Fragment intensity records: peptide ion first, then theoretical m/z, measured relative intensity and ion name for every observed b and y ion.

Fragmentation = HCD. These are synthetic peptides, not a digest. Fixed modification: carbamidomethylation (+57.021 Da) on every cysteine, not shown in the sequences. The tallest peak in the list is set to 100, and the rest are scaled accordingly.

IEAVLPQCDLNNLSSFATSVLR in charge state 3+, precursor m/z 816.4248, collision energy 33
175.119;19.9 y1
243.134;35.3 b2
288.203;5.6 y2
314.171;50.5 b3
387.271;4.7 y3
413.239;41.8 b4
474.303;8.5 y4
526.324;11.3 b5
575.351;21.9 y5
646.388;30.0 y6
751.435;2.1 b7
793.457;25.2 y7
880.489;42.3 y8
961.475;10.8 y17^2+
967.521;100.0 y9
1018.018;3.0 y18^2+
1026.492;1.6 b9
1080.605;18.8 y10
1194.648;11.4 y11
1253.620;2.2 b11
1308.691;12.1 y12
1367.662;2.1 b12
1421.775;3.5 y13
1536.802;3.7 y14
1696.832;4.7 y15

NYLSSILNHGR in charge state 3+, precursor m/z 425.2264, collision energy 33
175.119;23.7 y1
185.103;8.8 y3^2+
232.140;20.8 y2
242.125;7.4 y4^2+
278.114;12.6 b2
298.667;20.5 y5^2+
355.209;11.1 y6^2+
369.199;34.7 y3
391.198;7.8 b3
398.725;12.3 y7^2+
442.241;23.9 y8^2+
483.242;77.0 y4
498.783;3.8 y9^2+
580.315;3.6 y10^2+
596.326;100.0 y5
709.410;19.3 y6
796.442;32.8 y7
883.474;38.6 y8

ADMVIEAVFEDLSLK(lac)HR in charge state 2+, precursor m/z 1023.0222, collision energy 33
175.119;20.2 y1
187.071;4.7 b2
312.178;15.2 y2
318.112;70.7 b3
417.180;48.0 b4
512.294;14.3 y3
530.264;10.6 b5
608.820;3.0 y9^2+
625.378;8.6 y4
658.354;1.2 y10^2+
659.307;12.1 b6
693.872;1.8 y11^2+
712.410;19.1 y5
730.344;13.4 b7
758.394;3.6 y12^2+
814.936;1.8 y13^2+
825.494;43.0 y6
829.412;3.9 b8
940.521;29.0 y7
976.481;1.4 b9
1069.564;33.7 y8
1216.632;100.0 y9
1315.700;51.5 y10
1386.738;50.9 y11
1515.780;50.2 y12
1628.864;29.1 y13
1727.933;1.7 y14

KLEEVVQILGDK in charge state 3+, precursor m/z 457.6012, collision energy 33
147.113;36.8 y1
216.626;3.4 y4^2+
242.186;6.8 b2
262.140;26.9 y2
300.174;0.7 b5^2+
319.161;90.9 y3
337.198;0.5 y6^2+
349.708;1.1 b6^2+
371.229;11.0 b3
432.245;100.0 y4
500.271;31.3 b4
545.329;50.9 y5
555.332;1.6 b10^2+
565.309;0.7 y10^2+
599.340;95.0 b5
673.388;27.3 y6
698.408;31.7 b6
772.456;6.3 y7
826.467;15.7 b7
939.551;3.0 b8

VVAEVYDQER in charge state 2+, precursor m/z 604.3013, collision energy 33
175.119;20.2 y1
199.144;29.2 b2
270.181;9.5 b3
304.162;3.1 y2
399.224;10.0 b4
405.193;2.2 y6^2+
432.220;20.1 y3
547.247;9.8 y4
710.310;30.3 y5
809.379;32.5 y6
938.421;20.1 y7
1009.458;100.0 y8
1108.527;4.3 y9

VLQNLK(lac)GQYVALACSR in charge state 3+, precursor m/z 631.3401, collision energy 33
175.119;100.0 y1
213.160;57.4 b2
262.151;34.8 y2
341.218;56.4 b3
455.261;40.8 b4
477.274;16.7 b8^2+
558.806;36.3 b9^2+
568.345;74.1 b5
768.461;83.7 b6
953.541;78.4 b8
1116.605;63.6 b9

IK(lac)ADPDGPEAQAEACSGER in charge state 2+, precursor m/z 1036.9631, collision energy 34
175.119;19.3 y1
314.207;100.0 b2
385.245;32.5 b3
448.215;17.4 y4
500.271;26.9 b4
1361.575;57.5 y13

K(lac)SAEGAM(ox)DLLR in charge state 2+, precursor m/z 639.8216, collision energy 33
175.119;100.0 y1
288.155;24.4 b2
288.203;8.3 y2
359.193;17.6 b3
791.408;16.1 y7
920.451;27.1 y8
991.488;22.3 y9
1078.520;21.5 y10